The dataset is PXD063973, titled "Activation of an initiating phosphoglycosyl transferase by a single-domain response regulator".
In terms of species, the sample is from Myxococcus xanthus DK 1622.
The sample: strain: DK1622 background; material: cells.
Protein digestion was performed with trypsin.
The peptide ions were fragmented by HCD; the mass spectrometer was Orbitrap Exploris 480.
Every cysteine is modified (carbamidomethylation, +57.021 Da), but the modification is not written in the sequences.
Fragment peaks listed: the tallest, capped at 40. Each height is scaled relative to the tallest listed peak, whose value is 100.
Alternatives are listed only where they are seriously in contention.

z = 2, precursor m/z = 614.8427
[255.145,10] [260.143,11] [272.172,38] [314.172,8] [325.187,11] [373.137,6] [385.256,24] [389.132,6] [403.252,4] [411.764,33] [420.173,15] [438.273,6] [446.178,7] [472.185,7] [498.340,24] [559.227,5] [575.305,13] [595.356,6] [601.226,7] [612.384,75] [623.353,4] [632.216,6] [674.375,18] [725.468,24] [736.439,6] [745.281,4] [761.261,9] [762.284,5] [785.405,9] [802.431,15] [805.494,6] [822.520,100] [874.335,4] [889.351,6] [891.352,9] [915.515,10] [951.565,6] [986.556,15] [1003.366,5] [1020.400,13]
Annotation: 314.172 is b3 | 575.305 is y5 | 674.375 is y6 | 785.405 is y7-NH3 | 802.431 is y7 | 915.515 is y8 | 986.556 is y9
Peptide: ELALQVADELK (90%)
Formula: C54H93N13O19
Calculated mass: 1227.6711 Da
Mass error: -0.2 ppm
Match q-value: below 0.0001
Protein match: ATP-dependent helicase, DEAD/DEAH-box family (dedA, Q1D015)
Organism: Myxococcus xanthus
Observed mass: 1227.671 Da
Order not shown by the fragments: E1-L2, A7-K11
Probable co-eluting peptide: MKCPMNEEPLNLIPR [z=3] - 260.143 is b2 | 272.172 is y2 | 385.256 is y3 | 420.173 is b3 | 498.340 is y4 | 612.384 is y5 | 725.468 is y6 | 822.520 is y7 | 891.352 is b7 | 951.565 is y8 | 1020.400 is b8